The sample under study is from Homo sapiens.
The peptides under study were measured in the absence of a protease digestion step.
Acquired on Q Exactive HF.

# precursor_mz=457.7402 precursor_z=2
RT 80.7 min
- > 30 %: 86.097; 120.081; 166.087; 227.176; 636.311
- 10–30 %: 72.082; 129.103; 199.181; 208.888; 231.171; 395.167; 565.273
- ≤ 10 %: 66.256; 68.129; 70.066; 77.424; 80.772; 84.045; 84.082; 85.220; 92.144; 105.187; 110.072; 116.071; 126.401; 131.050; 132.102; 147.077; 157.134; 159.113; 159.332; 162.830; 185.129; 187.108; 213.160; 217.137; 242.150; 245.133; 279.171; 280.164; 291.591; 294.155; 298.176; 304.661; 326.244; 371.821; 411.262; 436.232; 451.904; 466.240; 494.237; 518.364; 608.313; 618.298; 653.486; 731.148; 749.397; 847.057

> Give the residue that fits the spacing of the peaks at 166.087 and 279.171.
Peak-to-peak difference 113.084; matches leucine or isoleucine (L/I), residue mass 113.084.

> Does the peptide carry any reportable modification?
Modifications to report: none.

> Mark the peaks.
{"166.087": "y1", "279.171": "y2", "395.167": "b4", "494.237": "b5", "565.273": "b6", "636.311": "b7", "749.397": "b8", "618.298": "b7-18", "466.240": "a5", "608.313": "a7", "157.134": "AL-28 internal", "185.129": "AL internal", "242.150": "VAA internal", "294.155": "HGV internal", "72.082": "Imm-V", "84.045": "Imm-E-18", "86.097": "Imm-L/I", "110.072": "Imm-H", "120.081": "Imm-F"}

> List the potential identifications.
AEHGVAALF
Posterior probability: 0.99

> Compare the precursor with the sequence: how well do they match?
Theoretical m/z 457.7402; mass error +0.1 ppm.

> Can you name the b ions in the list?
b4, b5, b6, b7 and b8.